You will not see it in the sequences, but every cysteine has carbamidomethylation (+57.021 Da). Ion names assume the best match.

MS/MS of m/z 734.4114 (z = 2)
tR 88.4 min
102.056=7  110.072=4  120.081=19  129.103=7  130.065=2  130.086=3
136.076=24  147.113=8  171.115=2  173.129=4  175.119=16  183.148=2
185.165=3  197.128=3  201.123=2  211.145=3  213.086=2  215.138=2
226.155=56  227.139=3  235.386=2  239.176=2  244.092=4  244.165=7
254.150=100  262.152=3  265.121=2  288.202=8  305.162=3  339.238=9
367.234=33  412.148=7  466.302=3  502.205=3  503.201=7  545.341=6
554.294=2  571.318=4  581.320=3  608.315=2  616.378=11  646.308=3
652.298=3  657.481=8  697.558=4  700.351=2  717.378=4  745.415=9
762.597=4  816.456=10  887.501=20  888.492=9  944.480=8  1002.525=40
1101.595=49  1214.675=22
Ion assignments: 254.150 -> b2, 226.155 -> a2, 1101.595 -> y11, 1002.525 -> y10, 367.234 -> b3, 1214.675 -> y12, 887.501 -> y9, 175.119 -> y1, 616.378 -> y6, 816.456 -> y8, 339.238 -> a3, 745.415 -> y7, 102.056 -> Imm-E, 545.341 -> y5, 173.129 -> internal LS-CO, 262.152 -> y2, 466.302 -> b4, 201.123 -> internal LS, 171.115 -> internal GL
Sequence: [+26.0157]-NLLVDAAEAGLLSR, 85%
Modifications: an acetaldehyde adduct on the N-terminus | Calculated mass: 1466.8093 Da | Mass error: -0.7 ppm | Matched intensity: 69% | Bonds covered: 10 of 13 | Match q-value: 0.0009 | From protein: Synaptotagmin-11 (SYT11, Q9BT88) | Protein positions: 93-106 | Organism: Homo sapiens

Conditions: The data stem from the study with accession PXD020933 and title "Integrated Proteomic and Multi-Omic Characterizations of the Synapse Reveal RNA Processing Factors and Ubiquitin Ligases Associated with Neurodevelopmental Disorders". Species listed for the study: Homo sapiens and Mus musculus. The sample: strain: hiPSC-derived induced neurons; material: induced neurons; time: 3 weeks; extract: postsynaptic density fraction. The protease here was trypsin. Setup: Q Exactive, HCD.